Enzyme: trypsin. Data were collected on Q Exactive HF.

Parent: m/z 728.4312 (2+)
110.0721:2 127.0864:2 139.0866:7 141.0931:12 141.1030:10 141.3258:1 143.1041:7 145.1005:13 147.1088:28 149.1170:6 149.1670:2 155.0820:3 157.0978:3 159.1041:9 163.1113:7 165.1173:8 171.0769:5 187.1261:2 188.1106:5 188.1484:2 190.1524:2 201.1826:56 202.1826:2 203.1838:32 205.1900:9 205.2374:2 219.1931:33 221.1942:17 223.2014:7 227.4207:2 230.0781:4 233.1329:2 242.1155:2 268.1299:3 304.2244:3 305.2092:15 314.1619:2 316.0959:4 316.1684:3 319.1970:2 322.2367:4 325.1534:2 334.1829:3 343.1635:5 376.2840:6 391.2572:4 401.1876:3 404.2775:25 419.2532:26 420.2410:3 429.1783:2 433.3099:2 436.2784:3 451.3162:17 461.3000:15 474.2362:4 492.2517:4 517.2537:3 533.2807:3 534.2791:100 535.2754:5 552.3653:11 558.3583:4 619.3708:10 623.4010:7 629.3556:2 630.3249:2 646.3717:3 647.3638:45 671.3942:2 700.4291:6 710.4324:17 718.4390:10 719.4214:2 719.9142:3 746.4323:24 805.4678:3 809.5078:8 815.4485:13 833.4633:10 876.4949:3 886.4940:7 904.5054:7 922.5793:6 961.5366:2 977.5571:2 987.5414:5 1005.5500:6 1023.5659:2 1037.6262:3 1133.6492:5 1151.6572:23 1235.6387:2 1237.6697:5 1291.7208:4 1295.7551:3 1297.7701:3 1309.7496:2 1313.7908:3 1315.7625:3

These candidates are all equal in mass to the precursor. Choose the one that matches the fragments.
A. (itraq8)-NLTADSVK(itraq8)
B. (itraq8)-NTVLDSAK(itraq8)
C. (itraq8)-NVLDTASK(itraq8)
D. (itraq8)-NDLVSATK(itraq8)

Answer: D
Matched b and y fragment ions: 4 for A, 5 for B, 6 for C and 13 for D.

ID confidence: very high
Fragment ions:
- cleaved tag, 305.2092
- a(1), 391.2572
- b(1), 419.2532
- y(1), 451.3162
- b(2)-NH3, 517.2537
- b(2), 534.2791
- y(2), 552.3653
- a(3), 619.3708
- y(3), 623.4010
- b(3)-H2O, 629.3556
- b(3), 647.3638
- y(4), 710.4324
- a(4), 718.4390
- precursor-H2O++, 719.4214
- precursor-NH3++, 719.9142
- b(4), 746.4323
- a(5), 805.4678
- y(5), 809.5078
- b(5)-H2O, 815.4485
- b(5), 833.4633
- b(6)-H2O, 886.4940
- b(6), 904.5054
- y(6), 922.5793
- a(7), 977.5571
- b(7)-H2O, 987.5414
- b(7), 1005.5500